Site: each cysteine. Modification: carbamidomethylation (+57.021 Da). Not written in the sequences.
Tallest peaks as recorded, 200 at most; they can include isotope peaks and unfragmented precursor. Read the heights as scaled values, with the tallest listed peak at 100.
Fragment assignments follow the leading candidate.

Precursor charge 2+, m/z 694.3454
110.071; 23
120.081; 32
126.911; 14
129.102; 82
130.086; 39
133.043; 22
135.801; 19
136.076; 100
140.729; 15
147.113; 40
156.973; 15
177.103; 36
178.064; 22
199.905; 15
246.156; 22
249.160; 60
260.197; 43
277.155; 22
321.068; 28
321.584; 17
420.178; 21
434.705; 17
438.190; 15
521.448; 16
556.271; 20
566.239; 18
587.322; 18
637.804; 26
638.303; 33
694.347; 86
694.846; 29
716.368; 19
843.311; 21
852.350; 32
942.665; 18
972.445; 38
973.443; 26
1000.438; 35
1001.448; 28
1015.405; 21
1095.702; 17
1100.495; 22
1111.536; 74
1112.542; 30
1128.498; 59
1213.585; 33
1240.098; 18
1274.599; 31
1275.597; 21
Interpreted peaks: 147.113: y1 +K | 260.197: y2 +L | 1111.536: y10 | 556.271: y10^2+ | 1274.599: y11 +Y | 637.804: y11^2+ | 277.155: b2 +IY | 1000.438: b9 | 1128.498: b10 +Q | 129.102: y1-18 | 130.086: y1-17 | 249.160: a2 | 972.445: a9 | 1100.495: a10 | 694.347: precursor^2+ | 136.076: imm Y | 638.303: y11^2+ isotope | 694.846: precursor^2+ isotope | 973.443: a9 isotope | 1001.448: b9 isotope | 1112.542: y10 isotope | 1275.597: y11 isotope
Possible peptides:
1. IYGNQDTSVQLK with a sodium ion in place of a proton (+21.982 Da); the site is not settled: 40%
2. other: 60%

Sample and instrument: Enzyme used for proteolysis: trypsin. Note that the instrument was Q Exactive.